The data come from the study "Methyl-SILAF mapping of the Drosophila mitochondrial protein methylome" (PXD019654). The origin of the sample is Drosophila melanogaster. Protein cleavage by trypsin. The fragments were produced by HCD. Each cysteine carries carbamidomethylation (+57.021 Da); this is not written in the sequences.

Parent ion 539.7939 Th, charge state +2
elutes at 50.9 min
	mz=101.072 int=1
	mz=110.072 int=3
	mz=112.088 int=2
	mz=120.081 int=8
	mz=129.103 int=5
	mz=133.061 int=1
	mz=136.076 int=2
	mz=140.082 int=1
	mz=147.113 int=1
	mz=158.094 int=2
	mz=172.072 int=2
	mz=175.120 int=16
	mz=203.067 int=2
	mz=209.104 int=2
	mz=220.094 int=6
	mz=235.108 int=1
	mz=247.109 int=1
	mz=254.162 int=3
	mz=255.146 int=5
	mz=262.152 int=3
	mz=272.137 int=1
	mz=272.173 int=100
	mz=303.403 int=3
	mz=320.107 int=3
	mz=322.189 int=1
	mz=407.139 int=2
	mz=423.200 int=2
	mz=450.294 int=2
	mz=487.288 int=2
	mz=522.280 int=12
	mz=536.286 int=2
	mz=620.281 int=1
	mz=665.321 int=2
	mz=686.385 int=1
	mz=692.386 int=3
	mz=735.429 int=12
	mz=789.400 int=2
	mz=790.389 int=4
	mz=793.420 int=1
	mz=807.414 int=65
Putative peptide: GIDHIRDPR
Confidence: 98%
Competing matches: none close
Formula: C45H75N17O14 | Calculated mass: 1077.5679 Da | Precursor mass error: +4.9 ppm | Bonds covered: 5 of 8 | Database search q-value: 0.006 | Protein match: Malic enzyme (Men-b, E1JIZ4) | Protein's organism: Drosophila melanogaster | Measured neutral mass: 1077.573 Da
Labelled peaks: 272.173 (y2+), 807.414 (b7+), 175.120 (y1+), 522.280 (internal DHIR), 255.146 (y2-NH3+), 790.389 (b7-NH3+), 254.162 (y2-H2O+), 110.072 (immonium H), 692.386 (b6+), 536.286 (b5+), 112.088 (immonium R-NH3), 158.094 (y1-NH3+), 789.400 (b7-H2O+), 423.200 (b4+), 272.137 (internal RD)